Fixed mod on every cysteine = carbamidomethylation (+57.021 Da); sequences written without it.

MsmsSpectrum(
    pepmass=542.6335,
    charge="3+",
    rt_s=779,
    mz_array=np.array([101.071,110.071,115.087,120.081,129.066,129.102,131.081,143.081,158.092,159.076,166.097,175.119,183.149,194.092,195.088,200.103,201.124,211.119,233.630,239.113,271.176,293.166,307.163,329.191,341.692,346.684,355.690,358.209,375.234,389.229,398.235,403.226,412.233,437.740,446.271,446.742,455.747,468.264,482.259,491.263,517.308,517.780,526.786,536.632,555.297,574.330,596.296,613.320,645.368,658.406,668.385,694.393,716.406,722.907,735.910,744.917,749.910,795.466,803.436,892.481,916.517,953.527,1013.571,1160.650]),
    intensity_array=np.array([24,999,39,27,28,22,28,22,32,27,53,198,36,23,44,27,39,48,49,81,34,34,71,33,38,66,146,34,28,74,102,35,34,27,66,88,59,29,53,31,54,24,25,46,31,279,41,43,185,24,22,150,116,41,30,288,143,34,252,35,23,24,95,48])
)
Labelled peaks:
- y1+ +R, 175.119
- y3+ +SL, 375.234
- y4+ +A, 446.271
- y5+ +A, 517.308
- y6+ +G, 574.330
- y7+ +A, 645.368
- y8+ +A, 716.406
- y9+ +S, 803.436
- y10+ +I, 916.517
- y11+ +P, 1013.571
- y12+ +F, 1160.650
- y14++ +AR, 694.393
- y15++ +T, 744.917
- b2+ +HT, 239.113
- b4++ +AR, 233.630
- b5+ +F, 613.320
- b5++, 307.163
- b6++ +P, 355.690
- b7++ +I, 412.233
- b8++ +S, 455.747
- b9++ +A, 491.263
- b10++ +A, 526.786
- b11++ +G, 555.297
- y1-NH3+, 158.092
- y2-NH3+, 271.176
- y3-NH3+, 358.209
- y15-H2O++, 735.910
- b5-NH3+, 596.296
- b6-H2O++, 346.684
- b7-H2O++, 403.226
- b8-H2O+, 892.481
- b8-H2O++, 446.742
- b9-H2O++, 482.259
- b10-H2O++, 517.780
- a2+, 211.119
- prec-H2O+++, 536.632
- int(AG-CO), 101.071
- int(AA-CO), 115.087
- int(AG), 129.066
- int(SA-CO), 131.081
- int(AA), 143.081
- int(SA), 159.076
- int(AAG), 200.103
- int(IS), 201.124
- int(TAR), 329.191
- immonium H, 110.071
- immonium F, 120.081
Potential peptides:
- HTARFPISAAGAASLR | 0.99
Calculated mass: 1624.8798 Da | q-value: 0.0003 | Measured neutral mass: 1624.879 Da | Order taken from the database: A3-R4, S14-L15

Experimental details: Protein digestion was performed with trypsin. The instrument was Q Exactive, and the fragmentation method was HCD.